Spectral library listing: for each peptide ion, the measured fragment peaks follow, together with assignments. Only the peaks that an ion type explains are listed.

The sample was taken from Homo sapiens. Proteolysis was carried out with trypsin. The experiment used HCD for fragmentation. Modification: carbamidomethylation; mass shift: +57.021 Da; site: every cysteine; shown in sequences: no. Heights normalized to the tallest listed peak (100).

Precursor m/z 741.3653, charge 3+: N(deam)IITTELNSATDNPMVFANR
175.120 <8> [y1]
200.139 <16> [internal LN-CO]
201.106 <7> [internal PM-CO]
201.123 <55> [a2]
215.139 <10> [internal IT]
217.082 <6> [internal TD]
228.134 <12> [internal LN]
229.100 <7> [internal PM]
229.119 <41> [b2]
231.097 <7> [internal TE]
289.162 <9> [y2]
314.134 <7> [internal TTE-H2O]
331.125 <7> [internal TDN]
332.146 <7> [internal TTE]
342.202 <12> [b3]
360.199 <25> [y3]
417.718 <29> [y7++]
443.252 <7> [b4]
445.229 <7> [internal ITTE]
490.243 <6> [y4-NH3]
507.268 <86> [y4]
526.289 <7> [b5-H2O]
606.336 <61> [y5]
655.334 <9> [b6-H2O]
673.341 <8> [b6]
737.376 <26> [y6]
786.425 <8> [b7]
834.429 <100> [y7]
948.470 <20> [y8]
1063.497 <14> [y9]
1164.548 <18> [y10]
1235.586 <7> [y11]
1322.618 <7> [y12]
1436.667 <5> [y13]
Assignment confidence: high, 99%

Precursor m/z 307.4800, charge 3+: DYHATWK
110.072 <75> [imm(H)]
129.103 <100> [y1-H2O]
130.087 <86> [y1-NH3]
136.076 <42> [imm(Y)]
147.113 <88> [y1]
158.587 <16> [y2-NH3++]
159.092 <53> [imm(W)]
209.105 <21> [internal HA]
273.135 <13> [internal YH-CO]
301.130 <35> [internal YH]
316.165 <16> [y2-NH3]
321.673 <55> [y5++]
333.193 <57> [y2]
403.205 <13> [y6++]
434.242 <16> [y3]
505.278 <29> [y4]
Assignment confidence: high, 99%

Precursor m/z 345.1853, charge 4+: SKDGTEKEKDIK
102.055 <9> [imm(E)]
129.102 <100> [y1-H2O]
130.086 <18> [y1-NH3]
147.112 <34> [y1]
173.056 <4> [internal DG]
199.107 <4> [b2-NH3]
216.134 <8> [b2]
242.186 <5> [y2-H2O]
260.196 <46> [y2]
331.159 <6> [b3]
340.682 <23> [precursor-H2O++++]
340.932 <16> [precursor-NH3++++]
349.860 <4> [y9+++]
373.515 <7> [b10+++]
375.223 <7> [y3]
380.731 <5> [y6++]
388.203 <4> [y10+++]
436.247 <12> [y7-H2O++]
445.253 <4> [y7++]
495.776 <4> [y8++]
503.317 <4> [y4]
524.286 <5> [y9++]
632.360 <6> [y5]
Assignment confidence: high, 99%

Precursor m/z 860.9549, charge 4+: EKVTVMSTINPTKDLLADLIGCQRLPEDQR
240.134 <73> [b2-H2O]
258.144 <20> [b2]
303.177 <100> [y2]
339.202 <22> [b3-H2O]
357.213 <54> [b3]
440.250 <9> [b4-H2O]
458.260 <9> [b4]
539.318 <14> [b5-H2O]
557.329 <10> [b5]
742.884 <23> [y12++]
780.076 <15> [y20+++]
800.398 <17> [y13++]
818.091 <10> [y21+++]
835.915 <38> [y14++]
856.448 <54> [precursor-H2O++++]
856.699 <64> [precursor-NH3++++]
889.466 <8> [y23+++]
892.457 <27> [y15++]
918.478 <26> [y24+++]
948.999 <16> [y16++]
962.158 <64> [y25+++]
995.180 <25> [y26+++]
1006.513 <28> [y17++]
1028.863 <79> [y27+++]
1061.886 <64> [y28+++]
1070.564 <10> [y18++]
1169.610 <43> [y20++]
1226.632 <30> [y21++]
Assignment confidence: high, 99%